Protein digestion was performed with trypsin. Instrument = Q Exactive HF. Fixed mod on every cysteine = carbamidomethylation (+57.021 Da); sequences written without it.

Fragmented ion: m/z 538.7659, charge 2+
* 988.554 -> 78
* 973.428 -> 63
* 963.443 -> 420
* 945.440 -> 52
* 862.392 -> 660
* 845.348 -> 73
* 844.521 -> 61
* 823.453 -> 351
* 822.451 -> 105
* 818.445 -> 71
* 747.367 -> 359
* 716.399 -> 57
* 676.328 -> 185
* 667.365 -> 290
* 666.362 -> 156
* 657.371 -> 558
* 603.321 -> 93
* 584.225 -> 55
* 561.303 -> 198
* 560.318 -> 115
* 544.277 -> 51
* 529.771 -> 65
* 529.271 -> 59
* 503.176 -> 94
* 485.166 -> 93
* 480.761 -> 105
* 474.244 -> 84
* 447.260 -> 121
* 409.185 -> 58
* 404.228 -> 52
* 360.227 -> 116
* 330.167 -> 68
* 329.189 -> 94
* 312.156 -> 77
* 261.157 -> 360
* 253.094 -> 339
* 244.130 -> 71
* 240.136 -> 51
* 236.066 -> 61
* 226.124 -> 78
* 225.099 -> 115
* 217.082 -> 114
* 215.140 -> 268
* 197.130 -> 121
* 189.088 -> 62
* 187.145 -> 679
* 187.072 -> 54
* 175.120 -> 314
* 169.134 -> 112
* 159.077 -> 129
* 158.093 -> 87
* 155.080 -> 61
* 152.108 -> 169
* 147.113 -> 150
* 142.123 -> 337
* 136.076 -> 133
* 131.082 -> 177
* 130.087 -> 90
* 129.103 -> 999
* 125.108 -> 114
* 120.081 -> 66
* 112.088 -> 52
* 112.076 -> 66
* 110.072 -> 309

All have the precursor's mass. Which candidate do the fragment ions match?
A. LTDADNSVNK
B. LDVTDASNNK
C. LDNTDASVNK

Answer: A
In terms of matched b and y ions, the counts are 11 for A, 3 for B and 5 for C.

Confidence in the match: 99%
Peak labels:
- 129.103: y_1-H2O
- 130.087: y_1-NH3
- 147.113: y_1
- 187.145: a_2
- 197.130: b_2-H2O
- 215.140: b_2
- 244.130: y_2-NH3
- 261.157: y_2
- 312.156: b_3-H2O
- 330.167: b_3
- 360.227: y_3
- 447.260: y_4
- 544.277: y_5-NH3
- 561.303: y_5
- 676.328: y_6
- 747.367: y_7
- 862.392: y_8
- 945.440: y_9-H2O
- 963.443: y_9